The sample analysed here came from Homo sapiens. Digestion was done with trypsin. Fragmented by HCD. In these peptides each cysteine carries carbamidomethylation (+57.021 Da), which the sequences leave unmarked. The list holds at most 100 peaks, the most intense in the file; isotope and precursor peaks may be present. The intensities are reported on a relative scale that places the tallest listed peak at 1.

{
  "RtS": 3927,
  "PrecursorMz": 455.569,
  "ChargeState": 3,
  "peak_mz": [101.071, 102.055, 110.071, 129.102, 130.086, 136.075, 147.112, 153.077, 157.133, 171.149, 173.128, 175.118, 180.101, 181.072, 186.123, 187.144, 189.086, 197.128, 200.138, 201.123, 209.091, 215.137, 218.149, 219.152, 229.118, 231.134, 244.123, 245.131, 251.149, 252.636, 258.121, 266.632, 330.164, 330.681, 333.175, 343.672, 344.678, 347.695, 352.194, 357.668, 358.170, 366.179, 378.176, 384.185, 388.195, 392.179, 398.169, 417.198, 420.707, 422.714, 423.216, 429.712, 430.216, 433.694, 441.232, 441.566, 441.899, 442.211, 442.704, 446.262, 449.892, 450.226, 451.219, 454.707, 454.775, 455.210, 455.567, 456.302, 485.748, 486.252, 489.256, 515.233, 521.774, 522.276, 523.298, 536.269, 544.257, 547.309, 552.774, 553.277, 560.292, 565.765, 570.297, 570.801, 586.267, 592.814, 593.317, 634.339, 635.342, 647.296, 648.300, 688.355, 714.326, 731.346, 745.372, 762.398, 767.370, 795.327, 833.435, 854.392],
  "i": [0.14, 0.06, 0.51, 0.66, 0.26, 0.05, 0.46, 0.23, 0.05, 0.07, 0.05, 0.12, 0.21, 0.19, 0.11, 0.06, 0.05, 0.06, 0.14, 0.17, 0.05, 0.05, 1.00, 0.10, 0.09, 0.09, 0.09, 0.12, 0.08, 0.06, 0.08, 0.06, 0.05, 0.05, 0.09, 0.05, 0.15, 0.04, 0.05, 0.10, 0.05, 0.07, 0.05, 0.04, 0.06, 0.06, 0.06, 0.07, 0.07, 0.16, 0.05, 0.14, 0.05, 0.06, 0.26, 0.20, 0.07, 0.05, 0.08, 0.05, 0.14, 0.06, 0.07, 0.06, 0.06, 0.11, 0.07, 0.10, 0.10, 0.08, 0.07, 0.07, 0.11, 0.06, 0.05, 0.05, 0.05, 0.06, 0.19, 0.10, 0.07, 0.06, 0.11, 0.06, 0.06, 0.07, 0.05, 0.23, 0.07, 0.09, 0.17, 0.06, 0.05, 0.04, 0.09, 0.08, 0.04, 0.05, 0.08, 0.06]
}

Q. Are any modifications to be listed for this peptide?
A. Yes. Modification entry: carbamylation on the N-terminus.

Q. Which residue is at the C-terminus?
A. Lysine [K].

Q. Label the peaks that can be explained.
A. 147.112 (y1), 218.149 (y2), 333.175 (y3), 446.262 (y4), 547.309 (y5), 634.339 (y6), 762.398 (y7), 833.435 (y8), 485.748 (y9^2), 536.269 (y10^2), 592.814 (y11^2), 181.072 (b1), 266.632 (b4^2), 366.179 (b6^2), 129.102 (y1-H2O), 130.086 (y1-NH3), 200.138 (y2-H2O), 201.123 (y2-NH3), 745.372 (y7-NH3), 714.326 (b6-NH3), 357.668 (b6-NH3^2), 451.219 (b8-H2O^2), 565.765 (b10-NH3^2), 153.077 (a1), 449.892 (parent-NH3^3), 455.567 (parent^3), 187.144 (internal LT-CO), 189.086 (internal ST), 197.128 (internal LT-H2O), 215.137 (internal LT), 229.118 (internal LD), 330.164 (internal TLD), 352.194 (internal LTH), 417.198 (internal STLD), 101.071 (immonium Q), 110.071 (immonium H), 219.152 (y2 M+1), 358.170 (b6-NH3^2 M+1), 450.226 (parent-NH3^3 M+1), 486.252 (y9^2 M+1), 593.317 (y11^2 M+1), 635.342 (y6 M+1)

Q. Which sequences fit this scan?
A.
  (carb)-HLTHAQSTLDAK: 99%

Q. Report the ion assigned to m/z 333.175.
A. The ion y3 accounts for m/z 333.175: the last 3 residues (DAK), charge 1+.

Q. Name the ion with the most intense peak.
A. m/z 218.149 corresponds to y2, i.e. the last 2 residues (AK), charge 1+.